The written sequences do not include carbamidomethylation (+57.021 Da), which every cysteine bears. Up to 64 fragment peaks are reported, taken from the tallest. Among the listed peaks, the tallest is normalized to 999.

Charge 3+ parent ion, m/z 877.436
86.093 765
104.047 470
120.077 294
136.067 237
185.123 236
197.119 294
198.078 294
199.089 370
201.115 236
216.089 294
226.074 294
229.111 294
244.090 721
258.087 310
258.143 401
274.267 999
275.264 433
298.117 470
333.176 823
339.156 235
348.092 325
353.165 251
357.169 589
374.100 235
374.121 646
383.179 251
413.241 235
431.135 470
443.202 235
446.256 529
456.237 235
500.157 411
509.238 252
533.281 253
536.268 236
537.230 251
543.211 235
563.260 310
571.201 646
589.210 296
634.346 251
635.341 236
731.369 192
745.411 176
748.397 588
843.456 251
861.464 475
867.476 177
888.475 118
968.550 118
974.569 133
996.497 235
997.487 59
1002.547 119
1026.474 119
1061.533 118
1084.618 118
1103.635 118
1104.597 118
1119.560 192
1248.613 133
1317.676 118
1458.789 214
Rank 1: (pyro)-QMMGSALENVQQLNEIINTSIGEK
P(correct): 90%
Modifications: cyclisation to pyroglutamate on the N-terminus
Cleavages seen: 11 of 23
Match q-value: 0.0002
Taxon: Bacillus subtilis
Ion assignments: 333.176 [y3], 374.121 [b3], 571.201 [b6-H2O], 748.397 [y7], 446.256 [y4], 861.464 [y8], 431.135 [b4], 500.157 [b5-H2O], 258.143 [y2-H2O], 589.210 [b6], 634.346 [y6], 843.456 [y15²⁺], 1458.789 [y13], 731.369 [y7-NH3], 974.569 [y9]

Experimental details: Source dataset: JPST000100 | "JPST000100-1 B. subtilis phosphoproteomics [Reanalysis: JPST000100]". This sample is of Bacillus subtilis origin. Proteins were cut into peptides with trypsin. MS/MS acquired on TripleTOF 5600.